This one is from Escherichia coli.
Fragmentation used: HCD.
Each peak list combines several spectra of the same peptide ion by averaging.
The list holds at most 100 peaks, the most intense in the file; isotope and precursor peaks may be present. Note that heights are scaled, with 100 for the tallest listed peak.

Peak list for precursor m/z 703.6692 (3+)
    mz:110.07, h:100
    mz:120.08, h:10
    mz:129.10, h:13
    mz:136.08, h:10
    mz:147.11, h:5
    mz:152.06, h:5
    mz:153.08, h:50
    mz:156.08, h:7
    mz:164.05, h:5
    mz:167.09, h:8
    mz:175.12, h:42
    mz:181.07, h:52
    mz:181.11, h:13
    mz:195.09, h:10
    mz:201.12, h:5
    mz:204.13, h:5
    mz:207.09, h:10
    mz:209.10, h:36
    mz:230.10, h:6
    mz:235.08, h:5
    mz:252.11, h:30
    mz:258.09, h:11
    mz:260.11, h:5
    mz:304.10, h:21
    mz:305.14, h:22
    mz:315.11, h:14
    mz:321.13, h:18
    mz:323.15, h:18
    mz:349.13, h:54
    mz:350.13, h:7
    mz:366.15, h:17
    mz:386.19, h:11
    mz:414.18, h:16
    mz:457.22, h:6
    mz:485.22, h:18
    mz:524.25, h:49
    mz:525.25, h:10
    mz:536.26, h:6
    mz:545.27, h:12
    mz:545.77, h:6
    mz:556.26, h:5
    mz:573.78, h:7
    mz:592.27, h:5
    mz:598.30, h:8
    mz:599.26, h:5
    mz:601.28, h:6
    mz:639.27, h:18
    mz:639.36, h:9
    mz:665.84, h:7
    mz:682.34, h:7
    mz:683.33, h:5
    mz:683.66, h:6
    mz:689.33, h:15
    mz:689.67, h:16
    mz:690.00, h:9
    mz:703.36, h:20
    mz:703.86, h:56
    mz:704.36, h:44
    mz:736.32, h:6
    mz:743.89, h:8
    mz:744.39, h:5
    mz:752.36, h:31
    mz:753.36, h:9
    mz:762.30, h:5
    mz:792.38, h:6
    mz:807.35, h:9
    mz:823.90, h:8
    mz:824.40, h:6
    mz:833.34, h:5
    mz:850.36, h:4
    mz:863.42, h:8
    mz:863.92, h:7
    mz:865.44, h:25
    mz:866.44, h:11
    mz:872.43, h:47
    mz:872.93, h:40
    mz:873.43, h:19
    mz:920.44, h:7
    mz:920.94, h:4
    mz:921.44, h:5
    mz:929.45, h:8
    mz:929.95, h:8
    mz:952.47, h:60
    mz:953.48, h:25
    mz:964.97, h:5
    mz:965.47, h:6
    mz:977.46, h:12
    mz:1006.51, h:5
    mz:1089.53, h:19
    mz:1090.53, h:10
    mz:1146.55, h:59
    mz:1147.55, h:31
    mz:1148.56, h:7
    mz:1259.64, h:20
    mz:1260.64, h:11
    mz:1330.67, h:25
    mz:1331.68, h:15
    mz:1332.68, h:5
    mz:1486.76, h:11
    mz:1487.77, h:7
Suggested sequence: (carb)-HANPC(cam)GVAIGHSILDAYDR
Probability: 0.99
Modifications: carbamylation on the N-terminus and carbamidomethylation on C5 | Formula: C89H137N29O29S
Peak annotations: 110.07 immonium H, 136.08 immonium Y, 153.08 a1, 167.09 GH-CO internal, 175.12 y1, 181.07 b1, 195.09 GH internal, 201.12 SI internal, 230.10 PC(cam)-CO internal, 252.11 b2, 258.09 PC(cam) internal, 315.11 PC(cam)G internal, 349.13 b3-NH3, 350.13 DAY internal, 366.15 b3, 414.18 PC(cam)GV internal, 485.22 PC(cam)GVA internal, 524.25 y4, 525.25 y4 isotope, 536.26 y9-H2O^2, 545.27 y9^2, 545.77 y9^2 isotope, 573.78 y10^2, 598.30 PC(cam)GVAI internal, 639.27 y5, 665.84 y12^2, 743.89 y14^2, 744.39 y14^2 isotope, 752.36 y6, 753.36 y6 isotope, 762.30 b7-NH3, 823.90 y15^2, 824.40 y15^2 isotope, 833.34 b8-NH3, 850.36 b8, 863.42 y16-H2O^2, 863.92 y16-H2O^2 isotope, 865.44 y7, 866.44 y7 isotope, 872.43 y16^2, 872.93 y16^2 isotope, 873.43 y16^2 2nd isotope, 920.44 y17-H2O^2, 920.94 y17-H2O^2 isotope, 921.44 y17-H2O^2 2nd isotope, 929.45 y17^2, 929.95 y17^2 isotope, 952.47 y8, 953.48 y8 isotope, 964.97 y18^2, 965.47 y18^2 isotope, 1089.53 y9, 1090.53 y9 isotope, 1146.55 y10, 1147.55 y10 isotope, 1148.56 y10 2nd isotope, 1259.64 y11, 1260.64 y11 isotope, 1330.67 y12, 1331.68 y12 isotope, 1332.68 y12 2nd isotope, 1486.76 y14, 1487.77 y14 isotope